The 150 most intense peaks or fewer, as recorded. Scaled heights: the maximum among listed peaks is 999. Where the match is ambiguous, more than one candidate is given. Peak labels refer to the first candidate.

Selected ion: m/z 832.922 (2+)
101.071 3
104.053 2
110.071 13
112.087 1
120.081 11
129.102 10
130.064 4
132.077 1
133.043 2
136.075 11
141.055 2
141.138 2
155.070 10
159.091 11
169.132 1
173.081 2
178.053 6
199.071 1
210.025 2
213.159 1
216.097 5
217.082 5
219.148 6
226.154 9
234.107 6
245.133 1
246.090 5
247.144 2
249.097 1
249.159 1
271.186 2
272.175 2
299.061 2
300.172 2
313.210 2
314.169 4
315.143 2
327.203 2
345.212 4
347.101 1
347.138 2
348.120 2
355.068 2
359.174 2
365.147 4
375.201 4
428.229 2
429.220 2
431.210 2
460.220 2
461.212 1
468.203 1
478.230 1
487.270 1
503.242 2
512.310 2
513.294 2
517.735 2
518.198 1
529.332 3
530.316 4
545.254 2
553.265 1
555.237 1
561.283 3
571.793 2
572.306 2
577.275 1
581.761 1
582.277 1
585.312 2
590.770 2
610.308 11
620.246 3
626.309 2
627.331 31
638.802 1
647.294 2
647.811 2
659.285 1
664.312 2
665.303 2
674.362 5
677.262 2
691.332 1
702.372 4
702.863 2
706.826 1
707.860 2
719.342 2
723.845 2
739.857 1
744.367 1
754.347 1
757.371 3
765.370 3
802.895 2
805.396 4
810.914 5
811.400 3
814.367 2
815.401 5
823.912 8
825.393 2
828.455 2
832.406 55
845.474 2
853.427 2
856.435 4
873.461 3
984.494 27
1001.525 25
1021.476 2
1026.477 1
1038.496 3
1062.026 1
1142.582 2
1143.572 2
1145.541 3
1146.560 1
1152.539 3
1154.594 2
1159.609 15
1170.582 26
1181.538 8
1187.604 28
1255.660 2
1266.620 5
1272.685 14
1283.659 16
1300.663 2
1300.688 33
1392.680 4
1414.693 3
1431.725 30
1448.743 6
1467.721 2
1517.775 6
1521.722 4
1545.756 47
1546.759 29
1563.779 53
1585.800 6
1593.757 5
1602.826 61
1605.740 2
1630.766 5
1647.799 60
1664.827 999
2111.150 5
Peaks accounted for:
| m/z | ion |
|---|---|
| 101.071 | Imm-Q |
| 104.053 | Imm-M |
| 112.087 | Imm-R-NH3 |
| 120.081 | Imm-F |
| 159.091 | Imm-W |
| 216.097 | y2-H2O |
| 217.082 | y2-NH3 |
| 234.107 | y2 |
| 313.210 | b2 |
| 347.138 | y3-H2O |
| 348.120 | y3-NH3 |
| 365.147 | y3 |
| 428.229 | b7-H2O^2 |
| 460.220 | y4-H2O |
| 478.230 | y4 |
| 610.308 | b5-NH3 |
| 627.331 | b5 |
| 664.312 | y5 |
| 707.860 | b11-NH3^2 |
| 757.371 | b6-NH3 |
| 823.912 | precursor-H2O^2 |
| 845.474 | a7 |
| 856.435 | b7-NH3 |
| 873.461 | b7 |
| 984.494 | b8-NH3 |
| 1001.525 | b8 |
| 1021.476 | y8-NH3 |
| 1038.496 | y8 |
| 1159.609 | a9 |
| 1170.582 | b9-NH3 |
| 1187.604 | b9 |
| 1272.685 | a10 |
| 1283.659 | b10-NH3 |
| 1300.688 | b10 |
| 1414.693 | b11-NH3 |
| 1431.725 | b11 |
| 1664.827 | precursor |
Call: RRAQDFVQWLMNT
Probability correct: 99%
Formula: C73H113N23O20S
Cleavages seen: 7 of 12
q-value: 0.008
Precursor neutral mass: 1663.829 Da
Stretches of unproven order: A3-D5, F6-V7, N12-T13

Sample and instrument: Organisms in this study: Homo sapiens and Mus musculus. No enzymatic digestion preceded the measurement of these peptides. Measured on Q Exactive.